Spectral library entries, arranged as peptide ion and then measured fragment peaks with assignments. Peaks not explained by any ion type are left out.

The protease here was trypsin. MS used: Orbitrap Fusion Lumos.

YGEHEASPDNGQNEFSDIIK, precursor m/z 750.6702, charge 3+
```
101.070|7 [Imm-Q]
110.071|14 [Imm-H]
120.080|8 [Imm-F]
129.102|14 [y_1-H2O]
130.086|17 [y_1-NH3]
136.075|23 [Imm-Y]
147.113|34 [y_1]
172.071|7 [int(NG)]
213.086|18 [int(PD)]
226.082|8 [int(NE-H2O)]
244.092|10 [int(NE)]
260.197|28 [y_2]
267.108|12 [int(EH)]
316.148|9 [int(SDI)]
327.129|11 [int(PDN)]
350.134|15 [b_3]
373.280|15 [y_3]
384.150|16 [int(PDNG)]
391.161|8 [int(NEF)]
453.171|6 [int(GEHE)]
459.200|11 [a_4]
463.220|10 [int(FSDI)]
487.194|21 [b_4]
488.307|9 [y_4]
570.220|8 [b_11-H2O^2]
575.337|38 [y_5]
588.235|7 [a_5]
616.237|37 [b_5]
659.276|7 [a_6]
687.273|49 [b_6]
722.410|57 [y_6]
746.310|8 [a_7]
756.296|53 [b_7-H2O]
774.303|100 [b_7]
833.443|10 [y_7-H2O]
851.447|31 [y_7]
948.467|17 [y_8-NH3]
965.488|63 [y_8]
986.380|31 [b_9]
1075.526|7 [y_9-H2O]
1100.410|7 [b_10]
1150.583|7 [y_10]
1157.445|43 [b_11]
```
Confidence in the match: confident

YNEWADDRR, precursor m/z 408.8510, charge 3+
```
102.055|4 [Imm-E]
112.087|4 [Imm-R-NH3]
136.075|100 [Imm-Y]
159.091|15 [Imm-W]
166.113|24 [y_2^2]
175.118|21 [y_1]
215.113|3 [y_3-NH3^2]
216.098|4 [int(NE-CO)]
223.627|30 [y_3^2]
226.081|3 [int(NE-H2O)]
244.093|5 [int(NE)]
281.141|4 [y_4^2]
314.192|4 [y_2-NH3]
331.220|11 [y_2]
429.219|4 [y_3-NH3]
488.176|2 [int(WADD)]
544.247|5 [y_4-NH3]
615.284|15 [y_5-NH3]
632.309|18 [y_5]
801.360|7 [y_6-NH3]
818.387|26 [y_6]
929.423|11 [y_7-H2O]
947.428|14 [y_7]
1044.447|26 [y_8-NH3]
1061.475|29 [y_8]
```
Confidence in the match: confident

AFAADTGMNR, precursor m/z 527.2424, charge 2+
```
115.086|5 [int(AA-CO)]
120.081|43 [Imm-F]
143.081|4 [int(AA)]
175.119|4 [y_1]
191.118|92 [a_2]
219.112|55 [b_2]
258.107|2 [int(AAD)]
289.159|2 [y_2]
290.149|24 [b_3]
338.146|2 [y_6-H2O^2]
373.668|2 [y_7-H2O^2]
420.200|4 [y_3]
477.222|18 [y_4]
560.263|2 [y_5-H2O]
561.249|2 [y_5-NH3]
578.270|54 [y_5]
675.283|5 [y_6-H2O]
693.296|46 [y_6]
746.329|2 [y_7-H2O]
747.309|2 [b_8-H2O]
764.333|58 [y_7]
817.364|3 [y_8-H2O]
818.345|2 [y_8-NH3]
835.371|100 [y_8]
```
Confidence in the match: confident